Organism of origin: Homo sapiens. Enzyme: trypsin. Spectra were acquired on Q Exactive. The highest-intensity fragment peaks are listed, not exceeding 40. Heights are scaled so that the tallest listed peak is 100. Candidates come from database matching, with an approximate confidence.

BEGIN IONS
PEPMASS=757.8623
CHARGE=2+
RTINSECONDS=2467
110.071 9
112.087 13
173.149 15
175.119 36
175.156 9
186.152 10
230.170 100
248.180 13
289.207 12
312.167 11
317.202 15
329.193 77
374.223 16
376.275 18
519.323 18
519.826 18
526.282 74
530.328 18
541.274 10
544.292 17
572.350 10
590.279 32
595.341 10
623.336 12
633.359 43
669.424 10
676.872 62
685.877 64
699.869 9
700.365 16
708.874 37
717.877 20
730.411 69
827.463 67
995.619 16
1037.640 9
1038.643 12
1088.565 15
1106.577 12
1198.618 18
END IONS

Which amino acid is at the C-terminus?
K = lysine.

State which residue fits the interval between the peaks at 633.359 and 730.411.
Observed 97.052, residue mass 97.053, matched to proline (P).

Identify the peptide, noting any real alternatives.
(tmt)-SGM(ox)S(ph)PPPC(cam)K(tmt)
Conf.: confident

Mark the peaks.
230.170 (whole tag), 289.207 (a1), 317.202 (b1), 374.223 (b2), 376.275 (y1), 590.279 (b4-98), 633.359 (y3), 708.874 (precursor-98^2+), 730.411 (y4), 827.463 (y5)

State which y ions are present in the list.
y1, y3, y4 and y5.

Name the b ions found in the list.
b1 and b2.

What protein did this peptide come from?
Epithelial splicing regulatory protein 2 (ESRP2, Q9H6T0), residues 570 to 578.

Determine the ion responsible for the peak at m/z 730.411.
That peak, m/z 730.411, is y4: the last 4 residues (PPCK), charge 1+.